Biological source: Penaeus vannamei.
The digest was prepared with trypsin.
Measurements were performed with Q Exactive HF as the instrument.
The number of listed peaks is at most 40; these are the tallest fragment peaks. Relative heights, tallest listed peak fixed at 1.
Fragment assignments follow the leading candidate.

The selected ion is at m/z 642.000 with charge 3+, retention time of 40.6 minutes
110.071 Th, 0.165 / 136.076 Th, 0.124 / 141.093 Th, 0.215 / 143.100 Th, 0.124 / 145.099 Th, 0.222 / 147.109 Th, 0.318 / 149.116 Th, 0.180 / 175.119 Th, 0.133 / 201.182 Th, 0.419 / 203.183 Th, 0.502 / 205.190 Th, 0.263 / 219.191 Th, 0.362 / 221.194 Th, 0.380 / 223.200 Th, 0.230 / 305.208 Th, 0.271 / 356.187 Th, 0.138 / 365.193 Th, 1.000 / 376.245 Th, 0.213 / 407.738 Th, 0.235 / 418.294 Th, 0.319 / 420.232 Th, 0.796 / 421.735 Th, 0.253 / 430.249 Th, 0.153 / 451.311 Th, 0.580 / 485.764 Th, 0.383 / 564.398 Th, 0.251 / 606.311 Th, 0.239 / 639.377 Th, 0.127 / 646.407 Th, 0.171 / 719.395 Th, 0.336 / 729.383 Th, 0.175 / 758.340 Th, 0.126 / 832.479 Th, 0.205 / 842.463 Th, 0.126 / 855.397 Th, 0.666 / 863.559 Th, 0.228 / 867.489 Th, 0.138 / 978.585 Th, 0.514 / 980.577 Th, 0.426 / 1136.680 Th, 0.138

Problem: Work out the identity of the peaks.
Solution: 175.119 is y1 +R; 758.340 is y6; 855.397 is y7 +P; 376.245 is b1 +(itraq8)-A; 729.383 is b4 +HTD; 365.193 is b4 2+; 842.463 is b5 +I; 421.735 is b5 2+; 485.764 is b6 2+ +Q; 356.187 is b4-H2O 2+; 110.071 is immonium H; 136.076 is immonium Y

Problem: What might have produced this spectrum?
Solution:
1. (itraq8)-AHTDIQVPDFSAYR - 0.99

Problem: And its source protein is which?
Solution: Ubiquinol-cytochrome c reductase, Rieske iron-sulfur polypeptide 1 (C7M84_011510, A0A3R7Q749), residues 78 to 91.

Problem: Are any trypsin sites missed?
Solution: No missed cleavages.

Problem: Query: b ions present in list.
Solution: b1, b4, b5 and b6.